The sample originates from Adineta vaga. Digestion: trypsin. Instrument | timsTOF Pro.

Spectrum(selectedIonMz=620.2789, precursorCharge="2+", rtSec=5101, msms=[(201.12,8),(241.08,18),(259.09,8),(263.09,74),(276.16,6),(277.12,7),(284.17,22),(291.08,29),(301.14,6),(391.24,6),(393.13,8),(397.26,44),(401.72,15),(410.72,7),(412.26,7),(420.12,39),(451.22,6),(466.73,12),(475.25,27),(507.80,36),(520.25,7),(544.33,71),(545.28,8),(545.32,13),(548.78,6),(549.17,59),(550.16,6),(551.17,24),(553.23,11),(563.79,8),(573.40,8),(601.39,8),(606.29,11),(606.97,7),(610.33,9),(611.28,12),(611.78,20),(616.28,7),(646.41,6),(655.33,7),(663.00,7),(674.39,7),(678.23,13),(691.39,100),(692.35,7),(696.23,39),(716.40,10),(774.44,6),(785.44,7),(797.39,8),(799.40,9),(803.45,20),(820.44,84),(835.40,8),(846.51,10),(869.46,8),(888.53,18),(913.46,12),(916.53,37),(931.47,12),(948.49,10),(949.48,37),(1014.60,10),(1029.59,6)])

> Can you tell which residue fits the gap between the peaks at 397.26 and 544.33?
The distance between the peaks is 147.07, which fits the residue mass of phenylalanine (F), 147.07.

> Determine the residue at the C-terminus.
Lysine (K).

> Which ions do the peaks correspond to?
284.17	y2
397.26	y3
544.33	y4
691.39	y5
820.44	y6
410.72	y6++
949.48	y7
475.25	y7++
548.78	y8++
291.08	b2
420.12	b3
549.17	b4
696.23	b5
401.72	y6-H2O++
931.47	y7-H2O
466.73	y7-NH3++
678.23	b5-H2O
263.09	a2
611.28	precursor-H2O++
241.08	int(EE-H2O)
259.09	int(EE)
277.12	int(FE)
545.28	int(FFIH)
553.23	int(FEEF)

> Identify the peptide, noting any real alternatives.
C[+39.9949]FEEFFIHK, probable

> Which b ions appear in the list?
b2, b3, b4 and b5.

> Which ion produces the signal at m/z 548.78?
You are looking at y8++ at m/z 548.78, which corresponds to the last 8 residues (FEEFFIHK), charge 2+.

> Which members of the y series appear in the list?
y2, y3, y4, y5, y6, y7 and y8.